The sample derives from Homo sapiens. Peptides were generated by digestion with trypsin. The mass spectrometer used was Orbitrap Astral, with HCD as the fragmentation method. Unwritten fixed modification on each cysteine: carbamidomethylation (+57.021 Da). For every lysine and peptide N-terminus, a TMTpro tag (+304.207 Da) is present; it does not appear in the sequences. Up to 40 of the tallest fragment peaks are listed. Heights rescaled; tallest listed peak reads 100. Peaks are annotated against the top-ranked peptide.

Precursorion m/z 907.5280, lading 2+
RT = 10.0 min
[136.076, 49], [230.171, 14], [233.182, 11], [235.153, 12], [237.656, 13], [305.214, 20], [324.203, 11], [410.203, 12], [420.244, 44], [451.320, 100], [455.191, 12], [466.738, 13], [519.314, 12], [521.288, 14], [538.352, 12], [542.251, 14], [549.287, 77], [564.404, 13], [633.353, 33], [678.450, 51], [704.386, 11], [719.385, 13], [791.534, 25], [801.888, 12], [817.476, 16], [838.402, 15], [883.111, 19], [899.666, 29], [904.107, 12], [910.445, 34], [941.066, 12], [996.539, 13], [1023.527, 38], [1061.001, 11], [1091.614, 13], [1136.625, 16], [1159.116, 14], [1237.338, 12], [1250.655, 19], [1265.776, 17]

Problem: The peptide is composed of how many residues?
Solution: Number of residues: 10.

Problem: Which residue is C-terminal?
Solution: K, that is, lysine.

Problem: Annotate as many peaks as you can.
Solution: 451.320 y1 +K, 564.404 y2 +I, 678.450 y3 +N, 791.534 y4 +L, 1265.776 y8, 420.244 b1 +D, 549.287 b2 +E, 910.445 b5 +PTY, 1023.527 b6 +I, 1136.625 b7 +L, 1250.655 b8 +N, 521.288 a2, 136.076 immonium Y, 305.214 cleaved tag

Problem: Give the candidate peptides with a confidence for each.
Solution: DEPTYILNIK 99%

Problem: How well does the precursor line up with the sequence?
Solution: The calculated m/z comes out at 907.5314, for an error of -3.7 ppm.

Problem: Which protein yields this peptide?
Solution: Apolipoprotein B-100 (APOB, P04114), residues 148 to 157.